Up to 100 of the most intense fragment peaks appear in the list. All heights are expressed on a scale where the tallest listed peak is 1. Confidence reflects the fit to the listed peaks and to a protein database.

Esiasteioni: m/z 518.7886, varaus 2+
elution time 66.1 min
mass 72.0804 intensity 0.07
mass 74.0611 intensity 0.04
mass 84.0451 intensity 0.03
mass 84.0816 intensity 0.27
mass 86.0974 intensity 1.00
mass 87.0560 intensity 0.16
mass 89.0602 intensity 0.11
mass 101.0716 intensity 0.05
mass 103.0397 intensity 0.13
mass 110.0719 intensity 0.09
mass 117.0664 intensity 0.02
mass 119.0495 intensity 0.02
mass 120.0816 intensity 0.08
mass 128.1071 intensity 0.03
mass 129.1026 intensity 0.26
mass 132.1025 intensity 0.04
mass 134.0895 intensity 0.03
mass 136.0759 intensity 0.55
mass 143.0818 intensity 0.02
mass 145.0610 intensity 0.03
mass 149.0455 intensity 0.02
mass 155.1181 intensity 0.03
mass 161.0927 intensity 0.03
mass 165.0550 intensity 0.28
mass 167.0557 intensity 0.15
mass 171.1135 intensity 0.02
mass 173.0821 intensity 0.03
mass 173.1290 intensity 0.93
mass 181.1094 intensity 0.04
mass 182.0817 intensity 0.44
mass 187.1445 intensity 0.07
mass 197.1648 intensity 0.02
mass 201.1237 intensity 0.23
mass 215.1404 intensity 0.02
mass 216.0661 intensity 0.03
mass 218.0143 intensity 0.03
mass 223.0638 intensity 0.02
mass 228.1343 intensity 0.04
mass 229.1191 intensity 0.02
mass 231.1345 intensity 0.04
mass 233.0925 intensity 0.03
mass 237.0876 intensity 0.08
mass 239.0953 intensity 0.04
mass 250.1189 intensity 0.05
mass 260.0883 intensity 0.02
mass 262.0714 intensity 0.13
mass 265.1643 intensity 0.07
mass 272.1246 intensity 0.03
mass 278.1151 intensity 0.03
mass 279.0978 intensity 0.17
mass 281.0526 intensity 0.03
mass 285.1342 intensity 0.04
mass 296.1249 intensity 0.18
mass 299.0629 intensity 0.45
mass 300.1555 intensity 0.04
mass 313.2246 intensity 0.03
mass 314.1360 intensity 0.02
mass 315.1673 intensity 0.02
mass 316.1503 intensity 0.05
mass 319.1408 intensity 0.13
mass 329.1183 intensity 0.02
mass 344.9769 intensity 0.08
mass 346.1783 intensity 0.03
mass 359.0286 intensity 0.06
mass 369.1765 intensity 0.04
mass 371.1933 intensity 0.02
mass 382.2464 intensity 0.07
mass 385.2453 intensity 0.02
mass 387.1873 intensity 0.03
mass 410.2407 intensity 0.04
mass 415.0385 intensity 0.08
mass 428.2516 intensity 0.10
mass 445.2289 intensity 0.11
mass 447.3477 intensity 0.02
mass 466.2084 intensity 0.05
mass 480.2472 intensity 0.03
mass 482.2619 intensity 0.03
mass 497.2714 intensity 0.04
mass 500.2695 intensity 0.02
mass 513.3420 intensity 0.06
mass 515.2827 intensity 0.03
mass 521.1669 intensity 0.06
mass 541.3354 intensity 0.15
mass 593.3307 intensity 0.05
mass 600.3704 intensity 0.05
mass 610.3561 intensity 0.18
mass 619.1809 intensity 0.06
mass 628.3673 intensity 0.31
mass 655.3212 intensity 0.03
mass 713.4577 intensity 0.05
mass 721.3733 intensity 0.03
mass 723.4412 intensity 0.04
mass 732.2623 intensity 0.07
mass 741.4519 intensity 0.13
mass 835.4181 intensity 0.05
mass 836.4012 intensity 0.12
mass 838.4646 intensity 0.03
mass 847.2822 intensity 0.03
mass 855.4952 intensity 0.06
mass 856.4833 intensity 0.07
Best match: KLADISINY (0.99)
Modifications: none | Calculated monoisotopic mass: 1035.5601 Da | Share of listed intensity explained: 42% | Bonds covered: 6 of 8 | Protein: E3 ubiquitin-protein ligase listerin (LTN1, O94822) | Residues: 596-604 | Species: Homo sapiens | Measured neutral mass: 1035.563 Da | Residues whose order the peaks leave open: K1-A3
Peak assignments: Imm-L/I (86.0974) | Imm-Y (136.0759) | y1 (182.0817) | b6 (628.3673) | Imm-K-NH3 (84.0816) | b6-H2O (610.3561) | y2 (296.1249) | y2-NH3 (279.0978) | Imm-N (87.0560) | b5 (541.3354) | b7 (741.4519) | b4 (428.2516) | a5 (513.3420) | b8 (855.4952) | a6 (600.3704) | a7 (713.4577) | internal LAD (300.1555) | b7-H2O (723.4412) | b4-H2O (410.2407) | b3 (313.2246) | internal ADIS (387.1873) | b8-NH3 (838.4646) | y2-H2O (278.1151) | internal SIN (315.1673)
Probably mixed in: TVDGVVFHY/2 at m/z 518.76, with b2 (201.1237) | b3 (316.1503) | y2 (319.1408) | y3 (466.2084) | y6 (721.3733) | y7 (836.4012)

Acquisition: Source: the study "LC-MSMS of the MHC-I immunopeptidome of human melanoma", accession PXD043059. Taxon: Homo sapiens. Sample details: extract: MHC class I immunoprecipitated peptides. Take into account that no protease digestion was applied to these peptides. Spectrometer: orbitrap.